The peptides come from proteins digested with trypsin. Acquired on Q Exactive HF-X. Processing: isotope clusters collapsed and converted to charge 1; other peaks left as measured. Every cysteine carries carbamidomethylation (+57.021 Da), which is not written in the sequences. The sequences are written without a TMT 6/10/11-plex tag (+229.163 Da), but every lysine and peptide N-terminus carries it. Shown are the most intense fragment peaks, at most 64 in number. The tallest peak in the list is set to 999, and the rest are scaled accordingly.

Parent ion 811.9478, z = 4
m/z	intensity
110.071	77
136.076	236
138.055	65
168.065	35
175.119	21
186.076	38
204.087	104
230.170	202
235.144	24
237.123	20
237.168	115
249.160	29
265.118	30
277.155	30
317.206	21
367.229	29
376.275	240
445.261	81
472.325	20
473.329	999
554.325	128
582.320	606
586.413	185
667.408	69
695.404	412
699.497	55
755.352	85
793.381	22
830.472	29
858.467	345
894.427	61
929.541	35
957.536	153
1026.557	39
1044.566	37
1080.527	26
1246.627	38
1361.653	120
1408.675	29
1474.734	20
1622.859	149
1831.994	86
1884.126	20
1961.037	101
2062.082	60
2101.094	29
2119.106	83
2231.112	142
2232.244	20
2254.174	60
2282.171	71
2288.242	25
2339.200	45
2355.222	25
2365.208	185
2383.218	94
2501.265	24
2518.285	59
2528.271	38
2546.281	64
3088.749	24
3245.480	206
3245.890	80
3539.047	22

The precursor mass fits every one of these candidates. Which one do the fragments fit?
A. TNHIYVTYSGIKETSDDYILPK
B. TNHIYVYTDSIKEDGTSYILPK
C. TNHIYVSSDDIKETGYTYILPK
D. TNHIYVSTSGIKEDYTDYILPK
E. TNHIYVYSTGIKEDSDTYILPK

Answer: C
Matched fragment ions of the b and y series: 13 for A, 14 for B, 23 for C, 14 for D and 14 for E.

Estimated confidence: 99%
Assigned peaks: 110.071 (immonium H) | 136.076 (immonium Y) | 230.170 (tag ion) | 237.123 (YT-CO internal) | 237.168 (y2++) | 249.160 (IY-CO internal) | 265.118 (YT internal) | 277.155 (IY internal) | 376.275 (y1+) | 445.261 (b2+) | 473.329 (y2+) | 554.325 (a3+) | 582.320 (b3+) | 586.413 (y3+) | 667.408 (a4+) | 695.404 (b4+) | 699.497 (y4+) | 830.472 (a5+) | 858.467 (b5+) | 929.541 (a6+) | 957.536 (b6+) | 1026.557 (b7-H2O+) | 1044.566 (b7+) | 1246.627 (b9+) | 1361.653 (b10+) | 1474.734 (b11+) | 1831.994 (b12+) | 1884.126 (y12+) | 1961.037 (b13+) | 2062.082 (b14+) | 2101.094 (b15-H2O+) | 2119.106 (b15+) | 2254.174 (a16+) | 2282.171 (b16+) | 2288.242 (y16+) | 2355.222 (a17+) | 2365.208 (b17-H2O+) | 2383.218 (b17+) | 2518.285 (a18+) | 2528.271 (b18-H2O+) | 2546.281 (b18+)